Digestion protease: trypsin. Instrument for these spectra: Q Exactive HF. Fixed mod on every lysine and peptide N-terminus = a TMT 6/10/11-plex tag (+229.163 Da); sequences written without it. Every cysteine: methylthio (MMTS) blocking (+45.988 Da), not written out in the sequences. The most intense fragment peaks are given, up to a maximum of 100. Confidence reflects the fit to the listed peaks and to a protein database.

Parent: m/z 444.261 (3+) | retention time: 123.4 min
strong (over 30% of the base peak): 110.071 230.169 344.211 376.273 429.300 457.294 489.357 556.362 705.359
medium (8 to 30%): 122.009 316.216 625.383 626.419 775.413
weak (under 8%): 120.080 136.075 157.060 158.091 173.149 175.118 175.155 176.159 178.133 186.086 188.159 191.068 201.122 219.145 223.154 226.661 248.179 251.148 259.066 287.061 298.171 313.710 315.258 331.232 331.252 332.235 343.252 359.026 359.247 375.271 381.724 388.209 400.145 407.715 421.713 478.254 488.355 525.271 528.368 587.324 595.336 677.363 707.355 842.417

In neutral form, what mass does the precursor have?
1329.761 Da, i.e. (m/z − 1.00728) × 3.

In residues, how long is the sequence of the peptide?
7 residues in total.

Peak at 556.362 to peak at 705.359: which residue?
Peak-to-peak difference 148.997; matches cysteine (C) with methylthio (MMTS) blocking, residue mass 148.997.

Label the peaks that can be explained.
imm H (110.071) | internal-HL-CO (223.154) | tag ion (230.169) | internal-HL (251.148) | internal-CH-CO (259.066) | internal-CH (287.061) | y3^2 (313.710) | a1 (316.216) | b1 (344.211) | y1-NH3 (359.247) | y1 (376.273) | y4^2 (388.209) | internal-CHL (400.145) | b5^2 (421.713) | a2 (429.300) | b2 (457.294) | b6^2 (478.254) | y2 (489.357) | a3 (528.368) | b3 (556.362) | y3 (626.419) | a4 (677.363) | b4 (705.359) | y4 (775.413) | b5 (842.417)

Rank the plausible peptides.
NLVCHLK
Probability correct: 99%

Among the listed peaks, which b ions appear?
b1, b2, b3, b4, b5 and b6.

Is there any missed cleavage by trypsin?
None were missed.

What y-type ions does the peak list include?
y1, y2, y3 and y4.

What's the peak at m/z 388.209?
The ion y4^2 gives the peak at m/z 388.209; it corresponds to the last 4 residues (CHLK), charge 2+.